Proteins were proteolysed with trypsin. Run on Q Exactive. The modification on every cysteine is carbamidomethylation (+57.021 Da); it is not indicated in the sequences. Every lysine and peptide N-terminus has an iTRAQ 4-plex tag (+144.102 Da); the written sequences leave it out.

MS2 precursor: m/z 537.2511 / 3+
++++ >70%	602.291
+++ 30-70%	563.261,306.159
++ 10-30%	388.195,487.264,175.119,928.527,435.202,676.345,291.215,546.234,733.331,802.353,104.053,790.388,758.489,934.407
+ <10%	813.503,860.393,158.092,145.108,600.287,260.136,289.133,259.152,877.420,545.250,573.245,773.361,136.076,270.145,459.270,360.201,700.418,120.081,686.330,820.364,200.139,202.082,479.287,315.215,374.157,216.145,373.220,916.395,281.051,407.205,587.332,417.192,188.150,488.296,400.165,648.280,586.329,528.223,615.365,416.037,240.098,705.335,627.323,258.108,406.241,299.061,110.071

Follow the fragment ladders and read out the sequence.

The neutral mass calculated from the precursor m/z 537.2511 and charge 3+ is 1608.731 Da.

The y ladder begins at 19.018 (water plus a proton) and is read from the C-terminus:
y1 175.119: +156.101 = R
y2 306.159: +131.040 = M
y3 435.202: +129.043 = E
y4 563.261: +128.059 = Q
y5 676.345: +113.084 = L/I
y6 790.388: +114.043 = N
y7 877.420: +87.032 = S
Last y ion to whole peptide (MH+): 732.32 = a stretch of undetermined residues

Series: b; read from: N-terminus; start: a proton (1.007):
b1 259.152: +258.145 = N with the terminal +144.10
b2 388.195: +129.043 = E
b3 487.264: +99.069 = V
b4 602.291: +115.027 = D
b5 733.331: +131.040 = M
b6 820.364: +87.033 = S
b7 934.407: +114.043 = N

Peptide: NEVDMSNIQEMR | calculated mass: 1608.736 Da. The steps do not tell L from I, so the letters chosen there are not shown by the ladders.

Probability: 99%
Peak annotations:
mz,ion
602.291,b(4)
563.261,y(4)
306.159,y(2)
388.195,b(2)
487.264,b(3)
175.119,y(1)
435.202,y(3)
676.345,y(5)
546.234,y(4)-NH3
733.331,b(5)
802.353,b(6)-H2O
104.053,Imm-M
790.388,y(6)
934.407,b(7)
860.393,y(7)-NH3
158.092,y(1)-NH3
145.108,whole tag
289.133,y(2)-NH3
259.152,b(1)
877.420,y(7)
545.250,y(4)-H2O
773.361,y(6)-NH3
459.270,a(3)
360.201,a(2)
820.364,b(6)
202.082,int(SN)
916.395,b(7)-H2O
417.192,y(3)-H2O
240.098,int(QE-H2O)
705.335,a(5)
258.108,int(QE)